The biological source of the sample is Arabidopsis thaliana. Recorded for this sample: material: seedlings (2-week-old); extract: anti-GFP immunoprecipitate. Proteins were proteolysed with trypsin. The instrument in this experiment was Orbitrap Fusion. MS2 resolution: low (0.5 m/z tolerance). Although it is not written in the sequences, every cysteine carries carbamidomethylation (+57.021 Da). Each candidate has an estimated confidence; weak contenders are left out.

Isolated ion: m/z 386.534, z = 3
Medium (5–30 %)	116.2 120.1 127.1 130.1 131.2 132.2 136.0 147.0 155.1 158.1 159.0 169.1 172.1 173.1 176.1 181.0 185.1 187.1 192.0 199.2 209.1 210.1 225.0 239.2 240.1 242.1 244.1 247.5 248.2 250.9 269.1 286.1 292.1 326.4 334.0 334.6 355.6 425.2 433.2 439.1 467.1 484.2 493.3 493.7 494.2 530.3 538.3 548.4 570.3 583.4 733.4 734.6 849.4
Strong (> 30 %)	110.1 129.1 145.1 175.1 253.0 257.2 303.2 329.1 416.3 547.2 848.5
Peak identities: y1 +R at 175.1; y2 +K at 303.2; y3 +I at 416.3; y4 +M at 547.2; y5 +W at 733.4; y6 +D at 848.5; y7²⁺ +H at 493.3; b2 +TA at 173.1; y1-NH3 at 158.1; y2-NH3 at 286.1; y4-NH3 at 530.3; b2-H2O at 155.1; b3-H2O at 292.1; a2 at 145.1; b4 or y6²⁺ at 425.2; H immonium at 110.1; W immonium at 159.0; y4 13C at 548.4; y5 13C at 734.6; y6 13C at 849.4
Ranked matches:
1) TAHDWMIKR | confident
Modified residues: none | Formula: C51H80N16O13S | Share of listed intensity explained: 47%